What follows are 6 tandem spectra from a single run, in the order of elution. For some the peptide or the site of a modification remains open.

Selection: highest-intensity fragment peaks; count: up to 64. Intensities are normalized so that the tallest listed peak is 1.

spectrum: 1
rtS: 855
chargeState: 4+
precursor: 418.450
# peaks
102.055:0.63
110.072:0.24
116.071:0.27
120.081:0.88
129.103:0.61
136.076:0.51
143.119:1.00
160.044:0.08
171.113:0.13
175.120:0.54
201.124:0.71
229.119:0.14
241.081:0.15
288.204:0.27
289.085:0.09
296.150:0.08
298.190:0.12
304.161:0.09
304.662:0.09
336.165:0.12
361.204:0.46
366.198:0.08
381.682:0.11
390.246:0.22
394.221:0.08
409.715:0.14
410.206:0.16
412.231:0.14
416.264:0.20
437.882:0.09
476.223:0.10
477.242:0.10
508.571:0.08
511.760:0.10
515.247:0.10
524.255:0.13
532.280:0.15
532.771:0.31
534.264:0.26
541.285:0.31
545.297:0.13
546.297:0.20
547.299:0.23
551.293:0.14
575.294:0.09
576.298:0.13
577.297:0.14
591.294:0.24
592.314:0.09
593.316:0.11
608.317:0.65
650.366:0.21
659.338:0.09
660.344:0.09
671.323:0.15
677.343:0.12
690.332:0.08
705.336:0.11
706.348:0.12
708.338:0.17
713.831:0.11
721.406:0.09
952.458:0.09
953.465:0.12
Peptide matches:
1. FPDGTMHTIHGGGTSR - high
PTMs: none
Share of listed intensity explained: 21%
Cleavages seen: 8 of 15
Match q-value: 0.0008
Stretches of unproven order: G4-M6, H7-I9, G12-S15
Peak identities: 175.120 is y1; 477.242 is y5; 534.264 is y6; 671.323 is y7; 336.165 is y7^2; 511.760 is y10^2; 437.882 is y13^3; 713.831 is y14^2; 476.223 is y14^3; 508.571 is y15^3; 381.682 is y15^4; 110.072 is immonium H; 120.081 is immonium F

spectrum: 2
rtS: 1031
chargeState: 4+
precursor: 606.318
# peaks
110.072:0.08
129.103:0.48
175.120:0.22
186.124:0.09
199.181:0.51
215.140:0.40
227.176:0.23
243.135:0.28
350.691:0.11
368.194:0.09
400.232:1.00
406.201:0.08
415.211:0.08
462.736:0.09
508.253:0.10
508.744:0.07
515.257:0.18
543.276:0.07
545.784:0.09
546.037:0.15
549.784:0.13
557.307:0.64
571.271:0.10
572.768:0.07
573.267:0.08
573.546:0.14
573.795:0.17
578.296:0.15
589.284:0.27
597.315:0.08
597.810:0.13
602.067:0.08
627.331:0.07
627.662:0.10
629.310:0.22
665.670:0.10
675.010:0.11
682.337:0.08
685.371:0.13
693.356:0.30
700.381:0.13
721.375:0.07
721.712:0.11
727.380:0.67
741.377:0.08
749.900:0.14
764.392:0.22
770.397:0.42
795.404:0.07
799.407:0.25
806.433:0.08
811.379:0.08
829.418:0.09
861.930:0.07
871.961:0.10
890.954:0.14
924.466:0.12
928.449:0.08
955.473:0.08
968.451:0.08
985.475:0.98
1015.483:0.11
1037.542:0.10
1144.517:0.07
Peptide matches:
1. IEGKDHMLIKIEGEEGKDPQR - high
PTMs: none
Share of listed intensity explained: 60%
Cleavages seen: 16 of 20
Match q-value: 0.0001
Stretches of unproven order: G3-K4, G13-E14, G16-K17, P19-Q20
Peak identities: 175.120 is y1; 400.232 is y3; 515.257 is y4; 700.381 is y6; 350.691 is y6^2; 829.418 is y7; 415.211 is y7^2; 1015.483 is y9; 508.253 is y9^2; 1144.517 is y10; 572.768 is y10^2; 629.310 is y11^2; 693.356 is y12^2; 749.900 is y13^2; 806.433 is y14^2; 871.961 is y15^2; 627.331 is y16^3; 665.670 is y17^3; 727.380 is y19^3; 545.784 is y19^4; 770.397 is y20^3; 243.135 is b2; 543.276 is b5; 811.379 is b7; 924.466 is b8; 462.736 is b8^2; 1037.542 is b9; 861.930 is b15^2; 675.010 is b18^3; 406.201 is y7-H2O^2; 741.377 is y13-NH3^2; 215.140 is a2; 602.067 is parent-NH3^4; 186.124 is internal GK; 199.181 is internal LI-CO; 227.176 is internal LI; 110.072 is immonium H; 546.037 is y19^4 isotope; 573.267 is y10^2 isotope; 627.662 is y16^3 isotope

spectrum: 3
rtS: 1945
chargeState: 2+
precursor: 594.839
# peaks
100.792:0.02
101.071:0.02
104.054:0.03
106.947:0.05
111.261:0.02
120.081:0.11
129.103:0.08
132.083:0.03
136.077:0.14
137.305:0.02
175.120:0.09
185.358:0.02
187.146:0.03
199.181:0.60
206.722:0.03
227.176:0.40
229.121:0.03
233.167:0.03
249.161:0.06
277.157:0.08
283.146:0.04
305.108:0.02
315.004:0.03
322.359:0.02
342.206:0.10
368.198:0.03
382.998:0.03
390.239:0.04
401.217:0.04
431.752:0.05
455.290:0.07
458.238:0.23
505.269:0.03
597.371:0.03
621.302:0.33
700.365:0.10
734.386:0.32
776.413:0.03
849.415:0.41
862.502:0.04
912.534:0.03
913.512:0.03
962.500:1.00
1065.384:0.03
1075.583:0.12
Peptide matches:
1. IILDLYGPER - high
PTMs: none
Share of listed intensity explained: 79%
Cleavages seen: 8 of 9
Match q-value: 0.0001
Stretches of unproven order: P8-E9
Peak identities: 175.120 is y1; 401.217 is y3; 458.238 is y4; 621.302 is y5; 734.386 is y6; 849.415 is y7; 962.500 is y8; 1075.583 is y9; 227.176 is b2; 455.290 is b4; 199.181 is a2; 229.121 is internal LD; 249.161 is internal LY-CO; 277.157 is internal LY; 342.206 is internal ILD; 505.269 is internal LDLY; 136.077 is immonium Y

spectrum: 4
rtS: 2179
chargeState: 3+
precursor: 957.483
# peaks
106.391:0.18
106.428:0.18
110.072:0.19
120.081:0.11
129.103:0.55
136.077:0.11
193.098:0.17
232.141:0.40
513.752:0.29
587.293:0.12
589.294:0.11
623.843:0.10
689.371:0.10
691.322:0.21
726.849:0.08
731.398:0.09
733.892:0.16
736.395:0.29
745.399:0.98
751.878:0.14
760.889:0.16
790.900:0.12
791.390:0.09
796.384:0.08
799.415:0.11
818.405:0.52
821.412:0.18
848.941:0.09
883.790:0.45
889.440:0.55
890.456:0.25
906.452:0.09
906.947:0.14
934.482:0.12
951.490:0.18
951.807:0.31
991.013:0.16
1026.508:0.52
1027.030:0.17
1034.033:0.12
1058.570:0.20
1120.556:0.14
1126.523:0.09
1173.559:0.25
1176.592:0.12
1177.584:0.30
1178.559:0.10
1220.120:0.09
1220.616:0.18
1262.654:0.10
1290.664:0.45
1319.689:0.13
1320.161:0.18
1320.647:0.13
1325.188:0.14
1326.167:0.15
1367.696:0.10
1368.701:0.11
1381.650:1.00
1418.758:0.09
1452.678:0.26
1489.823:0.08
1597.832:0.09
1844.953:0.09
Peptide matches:
1. RAYEAMVLGEGLKAPSAM(+15.99)QALEEAYR - fairly high
PTMs: oxidation on M18
Share of listed intensity explained: 38%
Cleavages seen: 8 of 25
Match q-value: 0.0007
Stretches of unproven order: R1-V7, G9-E10, P15-A17, M18-R26
Peak identities: 1126.523 is y9; 1381.650 is y12; 691.322 is y12^2; 1452.678 is y13; 726.849 is y13^2; 790.900 is y14^2; 821.412 is b7; 934.482 is b8; 1120.556 is b10; 1177.584 is b11; 589.294 is b11^2; 1290.664 is b12; 1418.758 is b13; 1489.823 is b14; 745.399 is b14^2; 736.395 is b14-H2O^2; 951.490 is parent-H2O^3; 951.807 is parent-NH3^3; 136.077 is immonium Y
Probably mixed in: GYPISGLDRVPPDVMVFHAGTALEDGR, charge 3, m/z 957.15; its peaks: 232.141 is y2; 818.405 is y8; 889.440 is y9; 1026.508 is y10; 1058.570 is b10

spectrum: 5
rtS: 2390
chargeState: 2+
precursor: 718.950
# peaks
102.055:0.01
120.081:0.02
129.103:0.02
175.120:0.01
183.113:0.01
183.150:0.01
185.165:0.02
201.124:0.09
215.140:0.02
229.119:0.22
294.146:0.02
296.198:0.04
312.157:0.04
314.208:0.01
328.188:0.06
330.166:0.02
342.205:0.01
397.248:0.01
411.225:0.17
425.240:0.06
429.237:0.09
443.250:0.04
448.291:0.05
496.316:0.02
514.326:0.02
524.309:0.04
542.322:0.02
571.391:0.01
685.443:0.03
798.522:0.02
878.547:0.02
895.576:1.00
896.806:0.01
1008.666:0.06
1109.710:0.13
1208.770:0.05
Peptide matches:
1. VEVTIPINGIILR - medium
2. VEVTIPLNGIILR - very low
Leucine and isoleucine cannot be told apart here.
Peak identities, assuming the first: 175.120 is y1; 571.391 is y5; 685.443 is y6; 798.522 is y7; 895.576 is y8; 448.291 is y8^2; 1008.666 is y9; 1109.710 is y10; 1208.770 is y11; 229.119 is b2; 328.188 is b3; 429.237 is b4; 542.322 is b5; 878.547 is y8-NH3; 496.316 is y9-NH3^2; 411.225 is b4-H2O; 524.309 is b5-H2O; 201.124 is a2; 514.326 is a5; 215.140 is internal TI; 296.198 is internal VTI-H2O; 312.157 is internal EVT-H2O; 314.208 is internal VTI; 330.166 is internal EVT; 443.250 is internal EVTI; 102.055 is immonium E

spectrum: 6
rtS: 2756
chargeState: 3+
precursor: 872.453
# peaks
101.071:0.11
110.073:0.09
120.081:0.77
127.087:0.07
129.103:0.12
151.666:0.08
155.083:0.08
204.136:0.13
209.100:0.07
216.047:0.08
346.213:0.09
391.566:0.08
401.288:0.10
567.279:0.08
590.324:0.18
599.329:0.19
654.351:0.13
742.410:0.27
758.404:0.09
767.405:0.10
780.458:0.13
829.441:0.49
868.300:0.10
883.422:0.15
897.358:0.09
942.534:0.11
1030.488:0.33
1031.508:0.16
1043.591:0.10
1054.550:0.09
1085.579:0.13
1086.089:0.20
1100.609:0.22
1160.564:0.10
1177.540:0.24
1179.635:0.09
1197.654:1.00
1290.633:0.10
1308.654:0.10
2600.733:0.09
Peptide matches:
1. SPPEVGTTNFFIQPGTISPEDLIR - high
PTMs: none
Share of listed intensity explained: 69%
Cleavages seen: 12 of 23
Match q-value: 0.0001
Stretches of unproven order: S1-G6, T7-N9, P19-D21, L22-R24
Peak identities: 401.288 is y3; 742.410 is y6; 829.441 is y7; 942.534 is y8; 1043.591 is y9; 1100.609 is y10; 1197.654 is y11; 599.329 is y11^2; 567.279 is b6; 883.422 is b9; 1030.488 is b10; 1177.540 is b11; 1290.633 is b12; 1179.635 is y11-H2O; 590.324 is y11-H2O^2; 654.351 is y12-H2O^2; 127.087 is internal PG-CO; 155.083 is internal PG; 101.071 is immonium Q; 120.081 is immonium F

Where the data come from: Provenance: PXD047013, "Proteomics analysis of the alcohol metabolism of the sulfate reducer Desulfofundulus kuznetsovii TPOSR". The biological source of the sample is Desulfofundulus sp. TPOSR. Sample conditions: strain: TPOSR (DSM 110707); genome: GCF_011393055.1; material: cells; treatment: lactate (20 mM) as electron donor; time: mid-exponential phase. Protease: trypsin. MS/MS on Orbitrap Exploris 480, fragmentation by HCD.